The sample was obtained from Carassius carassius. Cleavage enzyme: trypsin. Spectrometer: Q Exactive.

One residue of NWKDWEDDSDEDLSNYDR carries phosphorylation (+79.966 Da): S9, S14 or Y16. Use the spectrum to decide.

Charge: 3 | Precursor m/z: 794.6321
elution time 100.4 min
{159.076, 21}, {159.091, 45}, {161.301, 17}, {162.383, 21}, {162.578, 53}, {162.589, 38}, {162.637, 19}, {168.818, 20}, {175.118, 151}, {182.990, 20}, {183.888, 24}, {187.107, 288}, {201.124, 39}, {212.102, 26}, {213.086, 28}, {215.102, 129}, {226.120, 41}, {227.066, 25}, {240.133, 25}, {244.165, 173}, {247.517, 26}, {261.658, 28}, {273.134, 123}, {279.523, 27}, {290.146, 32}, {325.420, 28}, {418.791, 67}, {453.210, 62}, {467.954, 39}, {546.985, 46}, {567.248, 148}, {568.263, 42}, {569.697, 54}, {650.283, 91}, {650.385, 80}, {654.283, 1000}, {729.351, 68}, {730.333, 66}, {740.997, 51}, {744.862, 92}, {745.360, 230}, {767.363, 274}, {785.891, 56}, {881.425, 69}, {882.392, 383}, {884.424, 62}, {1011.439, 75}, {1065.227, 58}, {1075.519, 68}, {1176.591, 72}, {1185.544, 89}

The modification sits at S9, so the peptide is NWKDWEDDS[+79.9663]DEDLSNYDR. The ion evidence from y5 at 654.283, y6 at 767.363 and y7 at 882.392 matches a modified S9 and not a modification on S14. Putting the modification on S9 matches y5 at 654.283, y6 at 767.363 and y7 at 882.392; putting it on Y16 does not.

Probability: 0.99
Peak annotations: 159.091 [W immonium] | 175.118 [y1] | 201.124 [LS internal] | 273.134 [a2] | 290.146 [y2] | 453.210 [y3] | 567.248 [y4] | 654.283 [y5] | 730.333 [b5] | 767.363 [y6] | 882.392 [y7] | 1011.439 [y8]